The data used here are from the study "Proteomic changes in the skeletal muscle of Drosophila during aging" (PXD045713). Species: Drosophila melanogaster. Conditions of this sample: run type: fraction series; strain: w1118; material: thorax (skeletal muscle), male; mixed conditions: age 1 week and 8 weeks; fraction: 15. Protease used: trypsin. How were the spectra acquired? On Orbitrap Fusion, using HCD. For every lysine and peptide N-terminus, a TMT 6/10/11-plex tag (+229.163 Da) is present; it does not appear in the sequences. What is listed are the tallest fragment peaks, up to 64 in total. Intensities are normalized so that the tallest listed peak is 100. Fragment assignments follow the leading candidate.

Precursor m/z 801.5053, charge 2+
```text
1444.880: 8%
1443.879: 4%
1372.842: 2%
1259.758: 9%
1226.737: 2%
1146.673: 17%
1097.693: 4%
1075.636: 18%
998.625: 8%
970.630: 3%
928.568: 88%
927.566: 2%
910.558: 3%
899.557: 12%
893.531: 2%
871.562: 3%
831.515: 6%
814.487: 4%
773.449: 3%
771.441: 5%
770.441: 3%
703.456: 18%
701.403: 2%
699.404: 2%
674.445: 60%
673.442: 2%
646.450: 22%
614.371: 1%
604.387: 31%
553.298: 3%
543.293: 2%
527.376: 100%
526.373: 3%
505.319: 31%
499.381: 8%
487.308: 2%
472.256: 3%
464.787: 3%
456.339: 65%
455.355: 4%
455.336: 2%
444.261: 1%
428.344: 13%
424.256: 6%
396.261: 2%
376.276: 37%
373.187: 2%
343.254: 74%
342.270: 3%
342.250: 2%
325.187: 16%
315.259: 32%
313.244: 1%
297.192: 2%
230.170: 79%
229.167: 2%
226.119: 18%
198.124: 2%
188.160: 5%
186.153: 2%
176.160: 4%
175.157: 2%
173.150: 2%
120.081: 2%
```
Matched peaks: y1 +K at 376.28 | y2 +E at 505.32 | y3 +V at 604.39 | y4 +V at 703.46 | y5 +Q at 831.52 | y6 +P at 928.57 | y6^2+ at 464.79 | y7 +F at 1075.64 | y8 +A at 1146.67 | y9 +I at 1259.76 | b1 +L at 343.25 | b2 +I at 456.34 | b3 +A at 527.38 | b4 +F at 674.45 | b6 +PQ at 899.56 | b7 +V at 998.63 | b8 +V at 1097.69 | b9 +E at 1226.74 | y2-18 at 487.31 | y5-17 at 814.49 | y6-18 at 910.56 | a1 at 315.26 | a2 at 428.34 | a3 at 499.38 | a4 at 646.45 | a6 at 871.56 | a7 at 970.63 | int. PQ-28 at 198.12 | int. PQ at 226.12 | int. PQV at 325.19 | int. FPQ at 373.19 | int. PQVV at 424.26 | int. FPQV at 472.26 | int. PQVVE at 553.30 | imm(F) at 120.08 | intact tag at 230.17
Putative peptide: LIAFPQVVEK [99%]
Monoisotopic mass: 1600.9958 Da; Mass error: +0.1 ppm; Matched intensity: 91%; Protein: ATPase ASNA1 homolog (CG1598, Q7JWD3); Location: 161-170; Measured neutral mass: 1600.996 Da; Residues whose order the peaks leave open: none